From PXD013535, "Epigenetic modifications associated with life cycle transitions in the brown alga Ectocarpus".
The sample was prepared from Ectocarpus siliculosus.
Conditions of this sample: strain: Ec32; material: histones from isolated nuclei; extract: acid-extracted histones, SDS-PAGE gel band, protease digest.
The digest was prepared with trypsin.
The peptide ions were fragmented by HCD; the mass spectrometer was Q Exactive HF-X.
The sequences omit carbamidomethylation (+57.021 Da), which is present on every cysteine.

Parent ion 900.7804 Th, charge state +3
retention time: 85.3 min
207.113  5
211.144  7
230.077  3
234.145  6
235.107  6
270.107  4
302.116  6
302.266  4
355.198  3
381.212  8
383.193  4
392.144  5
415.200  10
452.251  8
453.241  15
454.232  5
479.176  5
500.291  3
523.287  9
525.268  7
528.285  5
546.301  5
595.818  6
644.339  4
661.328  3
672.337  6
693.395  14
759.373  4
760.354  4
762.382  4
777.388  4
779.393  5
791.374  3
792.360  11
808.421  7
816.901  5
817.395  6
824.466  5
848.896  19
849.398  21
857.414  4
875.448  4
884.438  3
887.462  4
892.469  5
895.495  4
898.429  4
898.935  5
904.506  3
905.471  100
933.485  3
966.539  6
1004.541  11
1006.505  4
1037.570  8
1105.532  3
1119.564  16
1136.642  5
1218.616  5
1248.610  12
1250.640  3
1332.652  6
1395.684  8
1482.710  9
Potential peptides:
- LPGM[+15.9949]LSFKDNVSFEDVPN[+0.9840]GLAAFSK (95%)
Modified residues: oxidation on M4 and deamidation on N18 | Mass error: +1.5 ppm | Intensity explained: 69% | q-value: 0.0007 | Source protein: Light harvesting complex protein (LHCP6, D7FNP8) | Taxon: Ectocarpus siliculosus | Residues the ladder does not order: L1-P2, G3-M4, S6-F7, K8-V11, E14-D15, G19-L20, S24-K25
Peaks accounted for:
* 905.47 = y9
* 849.40 = b15^2 iso1
* 848.90 = b15^2
* 453.24 = y9^2
* 693.40 = y7
* 1248.61 = y12
* 1004.54 = y10
* 415.20 = b4
* 1482.71 = y14
* 523.29 = y5
* 452.25 = y4
* 1395.68 = y13
* 381.21 = y3
* 525.27 = internal-PN[+0.9840]GLAA
* 211.14 = b2
* 808.42 = y8
* 234.15 = y2
* 235.11 = internal-SF
* 302.12 = internal-PGM[+15.9949]
* 392.14 = internal-FED
* 479.18 = internal-SFED
* 1218.62 = b11
* 454.23 = internal-PN[+0.9840]GLA
* 207.11 = internal-SF-CO
* 898.94 = b16^2 iso1
* 528.29 = b5
* 887.46 = y9-H2O
* 762.38 = b7
* 270.11 = internal-PN[+0.9840]G
* 898.43 = b16^2
* 383.19 = internal-PN[+0.9840]GL
* 500.29 = a5
* 230.08 = internal-DN